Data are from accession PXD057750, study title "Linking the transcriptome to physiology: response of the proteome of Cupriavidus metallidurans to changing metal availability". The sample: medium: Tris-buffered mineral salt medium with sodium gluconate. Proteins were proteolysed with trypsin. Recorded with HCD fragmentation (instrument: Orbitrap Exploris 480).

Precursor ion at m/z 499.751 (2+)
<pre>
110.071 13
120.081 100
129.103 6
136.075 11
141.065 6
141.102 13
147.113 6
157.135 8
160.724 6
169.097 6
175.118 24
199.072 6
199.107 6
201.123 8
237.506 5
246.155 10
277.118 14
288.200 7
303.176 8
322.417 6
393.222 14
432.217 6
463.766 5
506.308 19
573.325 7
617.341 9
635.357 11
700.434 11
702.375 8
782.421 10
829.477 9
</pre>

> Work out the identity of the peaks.
- 120.081: imm F
- 175.118: y1
- 199.072: b2-H2O
- 246.155: y2
- 277.118: FE internal
- 393.222: y3
- 506.308: y4
- 617.341: y5-H2O
- 635.357: y5
- 782.421: y6

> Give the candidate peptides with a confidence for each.
ESFELFAR, 99%

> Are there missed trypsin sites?
Missed sites: 0.

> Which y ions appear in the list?
y1, y2, y3, y4, y5 and y6.

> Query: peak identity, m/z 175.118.
m/z 175.118 corresponds to y1, i.e. the last residue (R), charge 1+.